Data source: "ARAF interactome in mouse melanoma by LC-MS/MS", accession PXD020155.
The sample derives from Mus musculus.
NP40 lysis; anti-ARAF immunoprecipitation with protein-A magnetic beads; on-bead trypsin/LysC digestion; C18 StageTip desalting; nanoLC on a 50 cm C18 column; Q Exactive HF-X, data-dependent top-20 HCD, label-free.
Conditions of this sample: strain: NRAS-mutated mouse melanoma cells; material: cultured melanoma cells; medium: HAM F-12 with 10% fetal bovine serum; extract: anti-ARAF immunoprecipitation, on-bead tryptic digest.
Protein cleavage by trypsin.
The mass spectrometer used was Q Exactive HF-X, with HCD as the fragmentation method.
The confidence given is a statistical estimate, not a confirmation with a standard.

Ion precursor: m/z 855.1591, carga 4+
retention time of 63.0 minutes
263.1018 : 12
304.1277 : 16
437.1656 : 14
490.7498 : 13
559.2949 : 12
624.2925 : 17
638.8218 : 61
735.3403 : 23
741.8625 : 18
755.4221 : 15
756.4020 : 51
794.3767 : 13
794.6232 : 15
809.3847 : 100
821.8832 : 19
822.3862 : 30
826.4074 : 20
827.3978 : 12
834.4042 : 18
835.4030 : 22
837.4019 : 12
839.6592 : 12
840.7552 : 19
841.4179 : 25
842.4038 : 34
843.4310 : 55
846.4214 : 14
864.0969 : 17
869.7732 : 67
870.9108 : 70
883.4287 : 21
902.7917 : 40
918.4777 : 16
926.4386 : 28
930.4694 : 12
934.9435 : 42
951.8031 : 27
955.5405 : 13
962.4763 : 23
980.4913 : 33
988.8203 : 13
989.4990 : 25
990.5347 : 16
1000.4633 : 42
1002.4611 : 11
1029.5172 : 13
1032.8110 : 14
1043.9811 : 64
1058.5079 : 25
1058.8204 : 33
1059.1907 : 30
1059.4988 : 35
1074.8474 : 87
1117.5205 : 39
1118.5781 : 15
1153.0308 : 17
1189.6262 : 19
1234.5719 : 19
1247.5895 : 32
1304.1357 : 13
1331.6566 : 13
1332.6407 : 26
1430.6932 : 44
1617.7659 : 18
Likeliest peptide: SSFDQM[Oxidation]VSGTSFQRLIPEDGPAAHSPEQVQR (90%)
Share of listed intensity explained: 33%
Bonds covered: 10 of 30
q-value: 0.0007
Protein: 2-oxoglutarate dehydrogenase-like, mitochondrial (Ogdhl, E9Q7L0)
Taxon: Mus musculus
Precursor neutral mass: 3416.607 Da
Order not fixed by the main ion series: S1-D4, G9-I16, P17-D19, G20-A23, P26-R31
What each peak is:
m/z 809.38: y15 2+
m/z 869.77: y24 3+
m/z 638.82: y12 2+
m/z 843.43: y7
m/z 756.40: y6
m/z 902.79: y25 3+
m/z 980.49: y8
m/z 951.80: y26 3+
m/z 962.48: y8-H2O
m/z 826.41: y7-NH3
m/z 840.76: y23 3+
m/z 1617.77: y15
m/z 304.13: b3-H2O
m/z 437.17: b4
m/z 490.75: y8 2+
m/z 1304.14: y24 2+